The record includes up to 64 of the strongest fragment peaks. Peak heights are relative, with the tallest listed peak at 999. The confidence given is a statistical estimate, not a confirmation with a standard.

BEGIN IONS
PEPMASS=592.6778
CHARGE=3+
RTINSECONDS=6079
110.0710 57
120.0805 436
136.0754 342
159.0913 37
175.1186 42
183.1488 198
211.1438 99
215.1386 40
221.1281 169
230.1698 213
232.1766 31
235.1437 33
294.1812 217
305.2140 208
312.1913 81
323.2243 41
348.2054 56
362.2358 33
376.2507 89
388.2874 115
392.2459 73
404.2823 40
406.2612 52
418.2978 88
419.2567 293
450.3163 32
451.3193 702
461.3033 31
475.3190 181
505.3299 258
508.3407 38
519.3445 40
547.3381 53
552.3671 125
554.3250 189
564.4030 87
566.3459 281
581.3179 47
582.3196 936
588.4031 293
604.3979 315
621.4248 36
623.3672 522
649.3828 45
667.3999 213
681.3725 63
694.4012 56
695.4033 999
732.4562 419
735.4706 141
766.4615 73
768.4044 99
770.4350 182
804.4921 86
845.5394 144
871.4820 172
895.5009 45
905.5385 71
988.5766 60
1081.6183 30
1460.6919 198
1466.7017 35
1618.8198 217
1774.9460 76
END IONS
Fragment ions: 451.32 = y1 +K(+304.21) | 566.35 = y2 +D | 623.37 = y3 +G | 770.44 = y4 +F | 871.48 = y5 +T | 1081.62 = y7 +PI | 419.26 = b1 +(+304.21)-N | 582.32 = b2 +Y | 695.40 = b3 +L | 905.54 = b5 +PI | 988.58 = b6-18 | 554.33 = a2 | 183.15 = internal LP-28 | 211.14 = internal LP | 215.14 = internal IT | 294.18 = internal PIT-18 | 312.19 = internal PIT | 120.08 = Imm-F | 136.08 = Imm-Y | 305.21 = tag ion
Sequence: (+304.21)-NYLPITFGDK(+304.21) (99%)
Molecular formula: C71[13C]14H132N14[15N]4O22
Calculated monoisotopic mass: 1775.0115 Da
Error: +0.1 ppm
Explained intensity: 57%
Bonds covered: 8 of 9
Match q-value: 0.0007
Source protein: Stalled ribosome sensor GCN1 (Gcn1, E9PVA8)
Protein positions: 1761-1770
Neutral mass: 1775.012 Da
Termini: one end was not made by the enzyme
Order taken from the database: P4-I5

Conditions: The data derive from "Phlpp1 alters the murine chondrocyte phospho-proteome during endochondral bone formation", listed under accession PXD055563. Sample: Mus musculus. The peptides come from proteins digested with trypsin. What were the spectra measured on? Orbitrap Fusion Lumos.